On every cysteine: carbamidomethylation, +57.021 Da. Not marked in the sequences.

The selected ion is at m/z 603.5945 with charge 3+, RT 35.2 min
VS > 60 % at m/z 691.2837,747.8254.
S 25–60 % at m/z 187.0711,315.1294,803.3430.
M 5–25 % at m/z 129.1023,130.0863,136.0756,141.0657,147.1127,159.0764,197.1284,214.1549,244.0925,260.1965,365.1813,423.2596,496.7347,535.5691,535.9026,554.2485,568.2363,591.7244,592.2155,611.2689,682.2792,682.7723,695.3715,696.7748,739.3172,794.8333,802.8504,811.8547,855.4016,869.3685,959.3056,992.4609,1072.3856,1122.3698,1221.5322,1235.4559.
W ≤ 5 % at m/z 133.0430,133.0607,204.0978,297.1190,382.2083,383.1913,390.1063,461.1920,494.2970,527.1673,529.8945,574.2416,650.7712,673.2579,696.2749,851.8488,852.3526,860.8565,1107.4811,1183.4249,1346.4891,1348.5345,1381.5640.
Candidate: ADQICNDHCSNAYLK, 0.99
Chemical formula: C73H113N23O27S2
Monoisotopic mass: 1807.7618 Da
Error: -0.1 ppm
Matched intensity: 74%
Cleavages seen: 13 of 14
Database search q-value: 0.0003
Neutral mass: 1807.762 Da
Fragment annotation:
691.2837	y11 2+
747.8254	y12 2+
803.3430	y13-NH3 2+
315.1294	b3
187.0711	b2
682.7723	y11-NH3 2+
159.0764	a2
611.2689	y10 2+
147.1127	y1
869.3685	y14 2+
811.8547	y13 2+
244.0925	int. DQ
260.1965	y2
855.4016	y7
129.1023	y1-H2O
136.0756	immonium Y
992.4609	y8
682.2792	y11-H2O 2+
802.8504	y13-H2O 2+
496.7347	y8 2+
695.3715	y6
130.0863	y1-NH3
423.2596	y3
554.2485	y9 2+
592.2155	b10-H2O 2+
739.3172	y12-NH3 2+
1221.5322	y10
1183.4249	b10-H2O
133.0430	immonium C(cam)
494.2970	y4
1107.4811	y9
390.1063	int. CND
297.1190	b3-H2O
1381.5640	y11
527.1673	int. CNDH
860.8565	y14-NH3 2+

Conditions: In terms of species, the sample is from Candida albicans. Proteomic identification of proteins carried by extracellular vesicles isolated from 48-h biofilms of Candida albicans, used to study the vesicles' roles in caspofungin tolerance, biofilm detachment and proteolytic activity. The deposited run covers vesicles from strain SC5314. The sample: strain: SC5314; material: biofilm-derived extracellular vesicles; medium: RPMI 1640 with HEPES; time: 48 h biofilm growth. The sample was digested using trypsin. Spectra were acquired on Q Exactive HF.